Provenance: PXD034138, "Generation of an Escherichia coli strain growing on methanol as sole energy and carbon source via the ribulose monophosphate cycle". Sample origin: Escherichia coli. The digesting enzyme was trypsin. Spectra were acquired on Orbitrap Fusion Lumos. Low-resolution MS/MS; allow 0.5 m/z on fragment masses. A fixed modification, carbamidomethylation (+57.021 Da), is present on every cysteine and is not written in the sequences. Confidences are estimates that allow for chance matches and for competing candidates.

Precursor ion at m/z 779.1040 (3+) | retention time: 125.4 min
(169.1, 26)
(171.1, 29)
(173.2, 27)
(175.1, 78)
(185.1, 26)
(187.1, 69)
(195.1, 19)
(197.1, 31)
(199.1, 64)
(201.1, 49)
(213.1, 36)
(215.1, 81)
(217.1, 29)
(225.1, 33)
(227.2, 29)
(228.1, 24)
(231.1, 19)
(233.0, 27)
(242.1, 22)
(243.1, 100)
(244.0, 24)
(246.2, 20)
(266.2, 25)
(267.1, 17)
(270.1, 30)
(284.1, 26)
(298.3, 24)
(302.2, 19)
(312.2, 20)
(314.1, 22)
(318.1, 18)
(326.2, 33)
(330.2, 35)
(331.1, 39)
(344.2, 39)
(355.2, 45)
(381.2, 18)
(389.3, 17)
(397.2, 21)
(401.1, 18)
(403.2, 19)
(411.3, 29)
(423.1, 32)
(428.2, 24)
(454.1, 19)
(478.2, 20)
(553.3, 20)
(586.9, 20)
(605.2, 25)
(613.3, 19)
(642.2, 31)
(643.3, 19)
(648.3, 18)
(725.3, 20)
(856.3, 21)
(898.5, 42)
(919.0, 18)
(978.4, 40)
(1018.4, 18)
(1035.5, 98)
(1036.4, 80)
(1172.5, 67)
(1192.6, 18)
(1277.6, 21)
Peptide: AVESLSLELVLTAHPTEITRR (strong, 90%)
Modifications: none
Formula: C102H175N29O33
Monoisotopic mass: 2334.2907 Da
Matched intensity: 11%
Backbone bonds with an ion: 6 of 20
Protein match: Phosphoenolpyruvate carboxylase (ppc, Q8X743)
Observed mass: 2334.290 Da
Order not fixed by the main ion series: A1-V2, S4-L5, S6-V10, L11-T19
Fragment ions: 175.1 (y1+) | 331.1 (y2+) | 648.3 (y11++) | 919.0 (y16++) | 1018.4 (y18++) | 171.1 (b2+) | 314.1 (y2-NH3+)